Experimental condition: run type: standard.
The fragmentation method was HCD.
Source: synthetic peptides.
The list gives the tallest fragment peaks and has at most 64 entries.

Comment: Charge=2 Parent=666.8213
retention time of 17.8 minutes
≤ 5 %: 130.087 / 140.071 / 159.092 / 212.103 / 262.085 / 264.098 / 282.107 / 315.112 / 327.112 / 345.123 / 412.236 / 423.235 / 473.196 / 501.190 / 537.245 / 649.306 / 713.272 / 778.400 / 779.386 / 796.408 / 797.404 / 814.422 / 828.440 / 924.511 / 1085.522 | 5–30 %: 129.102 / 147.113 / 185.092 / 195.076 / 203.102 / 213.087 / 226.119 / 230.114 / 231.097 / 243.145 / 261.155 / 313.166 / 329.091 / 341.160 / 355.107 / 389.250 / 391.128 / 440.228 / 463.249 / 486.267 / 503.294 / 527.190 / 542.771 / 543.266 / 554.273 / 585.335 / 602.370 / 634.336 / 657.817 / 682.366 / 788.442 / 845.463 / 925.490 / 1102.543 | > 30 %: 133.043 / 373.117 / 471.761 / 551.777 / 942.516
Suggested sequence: ETC(cam)PGWVNKNK [99%]
Modifications: carbamidomethylation on C3 | Molecular formula: C57H89N17O18S | Monoisotopic mass: 1331.6292 Da | Measured neutral mass: 1331.628 Da | Order not shown by the fragments: E1-T2, W6-V7
What each peak is: 942.516 = y(8); 133.043 = immonium C(cam); 373.117 = b(3)-18; 471.761 = y(8)^2; 551.777 = y(9)^2; 657.817 = p-18^2; 503.294 = y(4); 261.155 = y(2); 845.463 = y(7); 925.490 = y(8)-17; 129.102 = y(1)-18; 341.160 = int(PGW); 543.266 = y(9)-17^2; 682.366 = int(PGWVNK); 213.087 = b(2)-18; 788.442 = y(6); 389.250 = y(3); 1102.543 = y(9); 243.145 = y(2)-18; 391.128 = b(3); 440.228 = int(PGWV); 486.267 = y(4)-17; 203.102 = a(2); 147.113 = y(1); 527.190 = b(5)-18; 463.249 = y(8)-17^2; 231.097 = b(2); 585.335 = y(5)-17; 554.273 = int(PGWVN); 262.085 = int(TC(cam)); 713.272 = b(6)-18; 315.112 = int(C(cam)PG); 159.092 = immonium W; 828.440 = y(7)-17; 130.087 = y(1)-17; 423.235 = y(7)^2; 501.190 = int(C(cam)PGW); 1085.522 = y(9)-17